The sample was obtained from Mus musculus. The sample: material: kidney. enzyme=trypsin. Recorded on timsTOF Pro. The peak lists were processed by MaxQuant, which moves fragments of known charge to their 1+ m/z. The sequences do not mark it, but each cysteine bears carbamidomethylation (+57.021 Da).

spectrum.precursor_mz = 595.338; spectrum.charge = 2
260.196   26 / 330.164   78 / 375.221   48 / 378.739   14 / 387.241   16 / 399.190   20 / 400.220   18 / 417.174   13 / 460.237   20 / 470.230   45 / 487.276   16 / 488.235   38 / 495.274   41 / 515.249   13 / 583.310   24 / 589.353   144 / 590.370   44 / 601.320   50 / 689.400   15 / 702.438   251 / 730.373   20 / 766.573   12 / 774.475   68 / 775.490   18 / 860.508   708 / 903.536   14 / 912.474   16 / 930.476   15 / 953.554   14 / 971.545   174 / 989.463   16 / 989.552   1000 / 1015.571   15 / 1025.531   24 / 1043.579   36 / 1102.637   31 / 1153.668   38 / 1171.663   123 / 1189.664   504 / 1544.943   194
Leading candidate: SLESALK[+86.0368]DLK
Estimated probability: 90%
Modified residues: hydroxyisobutyrylation on K7 | Backbone bonds with an ion: 8 of 9 | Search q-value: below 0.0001 | Protein match: Actin-related protein 2/3 complex subunit 1B (Arpc1b, Q9WV32) | Protein's organism: Mus musculus | Residues whose order the peaks leave open: L9-K10
Peaks accounted for:
m/z 989.552: y8
m/z 860.508: y7
m/z 1189.664: p
m/z 702.438: y5
m/z 971.545: y8-H2O
m/z 589.353: y4
m/z 330.164: b3
m/z 601.320: b6
m/z 375.221: y3
m/z 470.230: b5-H2O
m/z 495.274: y8++
m/z 488.235: b5
m/z 1102.637: y9
m/z 260.196: y2
m/z 583.310: b6-H2O
m/z 460.237: a5
m/z 399.190: b4-H2O
m/z 912.474: b8-H2O
m/z 387.241: y6++
m/z 930.476: b8